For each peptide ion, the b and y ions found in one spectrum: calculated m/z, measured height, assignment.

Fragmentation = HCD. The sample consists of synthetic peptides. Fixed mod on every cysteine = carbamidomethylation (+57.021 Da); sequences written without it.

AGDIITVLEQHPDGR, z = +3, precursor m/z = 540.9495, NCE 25
[129.066,40] b2
[232.140,100] y2
[244.093,300] b3
[355.172,10] y6²⁺
[357.177,240] b4
[419.694,50] y7²⁺
[444.220,110] y4
[470.261,80] b5
[476.236,210] y8²⁺
[525.770,200] y9²⁺
[571.309,20] b6
[576.294,909] y10²⁺
[581.279,70] y5
[632.836,999] y11²⁺
[689.378,120] y12²⁺
[709.338,60] y6
[746.891,110] y13²⁺
[775.402,100] y14²⁺
[838.380,60] y7
[951.464,70] y8
[1151.580,10] y10

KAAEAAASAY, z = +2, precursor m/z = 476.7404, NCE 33
[182.081,999] y1
[200.139,20] b2
[253.118,200] y2
[271.176,40] b3
[271.650,30] b6²⁺
[307.169,10] b7²⁺
[340.150,10] y3
[350.685,20] b8²⁺
[386.203,20] b9²⁺
[400.219,40] b4
[471.256,180] b5
[542.293,250] b6
[613.330,190] b7
[700.362,240] b8
[771.400,170] b9

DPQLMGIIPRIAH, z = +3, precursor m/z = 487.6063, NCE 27
[156.077,460] y1
[213.087,250] b2
[227.114,30] y2
[297.180,100] y5²⁺
[341.146,400] b3
[353.722,200] y6²⁺
[410.264,80] y7²⁺
[438.774,659] y8²⁺
[454.230,220] b4
[504.295,989] y9²⁺
[560.837,599] y10²⁺
[585.270,50] b5
[593.352,999] y5
[624.866,220] y11²⁺
[642.292,60] b6
[706.436,290] y6
[755.376,50] b7
[876.541,310] y8
[1007.582,90] y9

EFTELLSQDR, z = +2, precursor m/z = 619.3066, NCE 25
[175.119,50] y1
[277.118,170] b2
[290.146,80] y2
[366.206,10] y6²⁺
[378.166,60] b3
[418.204,140] y3
[430.727,10] y7²⁺
[481.251,80] y8²⁺
[505.237,999] y4
[507.209,70] b4
[554.785,20] y9²⁺
[618.321,879] y5
[620.293,100] b5
[731.405,490] y6
[733.377,50] b6
[860.447,250] y7
[961.495,400] y8

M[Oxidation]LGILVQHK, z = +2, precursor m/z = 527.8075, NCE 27
[147.113,80] y1
[261.127,430] b2
[284.172,140] y2
[318.148,190] b3
[397.748,60] y7²⁺
[412.230,120] y3
[431.232,160] b4
[454.290,30] y8²⁺
[511.299,230] y4
[544.316,60] b5
[624.383,500] y5
[643.385,40] b6
[737.467,160] y6
[771.443,30] b7
[794.488,999] y7
[907.572,90] y8

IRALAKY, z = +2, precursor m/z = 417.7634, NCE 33
[182.081,470] y1
[270.192,80] b2
[310.176,110] y2
[341.230,90] b3
[381.213,30] y3
[454.314,340] b4
[525.351,999] b5
[653.446,500] b6
[721.436,20] y6

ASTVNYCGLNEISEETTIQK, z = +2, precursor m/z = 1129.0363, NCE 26
[147.113,120] y1
[260.124,110] b3
[275.171,490] y2
[359.193,170] b4
[388.255,270] y3
[473.235,210] b5
[489.303,300] y4
[590.351,270] y5
[636.299,270] b6
[719.393,260] y6
[796.329,140] b7
[848.436,170] y7
[892.922,120] y15²⁺
[935.468,999] y8
[949.944,210] y16²⁺
[966.435,150] b9
[999.478,130] y17²⁺
[1048.552,390] y9
[1050.002,70] y18²⁺
[1080.478,70] b10
[1177.595,230] y10
[1209.521,140] b11
[1291.638,539] y11
[1322.604,180] b12
[1461.743,490] y13
[1621.774,420] y14
[1784.837,60] y15

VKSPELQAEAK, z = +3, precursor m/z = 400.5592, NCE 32
[147.113,470] y1
[206.631,10] b4²⁺
[218.150,999] y2
[228.171,240] b2
[271.153,80] b5²⁺
[315.203,170] b3
[327.695,30] b6²⁺
[330.190,50] y6²⁺
[347.193,190] y3
[412.255,30] b4
[418.230,809] y4
[443.237,160] y8²⁺
[486.753,10] y9²⁺
[541.298,300] b5
[546.288,350] y5
[550.801,20] y10²⁺
[654.382,40] b6
[659.372,180] y6
[788.415,60] y7
[885.468,70] y8
[972.500,20] y9

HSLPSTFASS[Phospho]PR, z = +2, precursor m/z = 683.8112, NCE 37
[175.119,260] y1
[225.098,999] b2
[272.172,70] y2
[312.161,20] b6²⁺
[338.182,210] b3
[1029.440,40] y9
[1142.524,50] y10

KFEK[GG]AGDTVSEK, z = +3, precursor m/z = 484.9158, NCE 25
[147.113,100] y1
[231.632,10] y4²⁺
[276.171,70] b2
[282.155,80] y5²⁺
[324.179,230] b4²⁺
[339.669,30] y6²⁺
[359.698,310] b5²⁺
[363.187,430] y3
[368.180,30] y7²⁺
[388.208,110] b6²⁺
[403.698,40] y8²⁺
[405.213,350] b3
[445.722,250] b7²⁺
[462.256,400] y4
[496.246,150] b8²⁺
[524.767,250] y9²⁺
[545.780,40] b9²⁺
[563.304,509] y5
[589.296,70] b10²⁺
[647.351,110] b4
[653.817,40] b11²⁺
[662.823,200] y11²⁺
[678.330,430] y6
[718.388,120] b5
[735.352,999] y7
[775.410,50] b6
[806.389,280] y8
[890.437,50] b7
[991.484,30] b8

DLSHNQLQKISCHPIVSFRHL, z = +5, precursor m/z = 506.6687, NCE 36
[132.102,350] y1
[227.108,30] b4²⁺
[229.118,330] b2
[269.161,140] y2
[286.669,20] y4²⁺
[316.150,20] b3
[323.527,619] y8³⁺
[330.185,80] y5²⁺
[348.159,80] b6²⁺
[379.719,200] y6²⁺
[425.262,100] y3
[436.261,70] y7²⁺
[451.568,60] y11³⁺
[453.209,70] b4
[484.787,829] y8²⁺
[489.263,100] y12³⁺
[521.256,60] b13³⁺
[531.961,80] y13³⁺
[532.778,30] b9²⁺
[553.317,150] y9²⁺
[567.252,170] b5
[572.330,180] y4
[574.647,40] y14³⁺
[589.320,70] b10²⁺
[612.342,50] y15³⁺
[624.325,90] b16³⁺
[633.332,90] y10²⁺
[653.335,170] b17³⁺
[659.362,779] y5
[676.848,380] y11²⁺
[693.042,100] y17³⁺
[695.311,320] b6
[733.390,270] y12²⁺
[758.431,999] y6
[781.381,70] b13²⁺
[797.438,140] y13²⁺
[808.395,120] b7
[871.515,170] y7
[936.453,60] b8
[968.568,360] y8
[1064.548,20] b9

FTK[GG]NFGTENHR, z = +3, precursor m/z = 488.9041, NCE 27
[156.593,30] y2²⁺
[175.119,160] y1
[213.614,80] y3²⁺
[249.123,270] b2
[278.135,70] y4²⁺
[303.156,20] b4²⁺
[312.178,140] y2
[328.659,200] y5²⁺
[357.170,180] y6²⁺
[376.690,40] b5²⁺
[405.201,70] b6²⁺
[426.221,470] y3
[430.704,200] y7²⁺
[455.725,30] b7²⁺
[487.726,220] y8²⁺
[491.261,100] b3
[555.263,589] y4
[605.304,120] b4
[608.794,999] y9²⁺
[645.797,20] b10²⁺
[656.311,549] y5
[659.318,869] y10²⁺
[713.333,629] y6
[752.373,50] b5
[809.394,60] b6
[860.401,180] y7
[910.442,20] b7
[974.444,160] y8

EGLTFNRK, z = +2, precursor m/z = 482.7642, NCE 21
[147.113,60] y1
[187.071,330] b2
[282.666,20] y4²⁺
[300.155,270] b3
[303.214,60] y2
[333.190,280] y5²⁺
[389.732,440] y6²⁺
[401.203,140] b4
[417.257,280] y3
[418.243,969] y7²⁺
[548.271,20] b5
[564.325,709] y4
[665.373,999] y5
[778.457,90] y6
[818.416,100] b7
[835.478,30] y7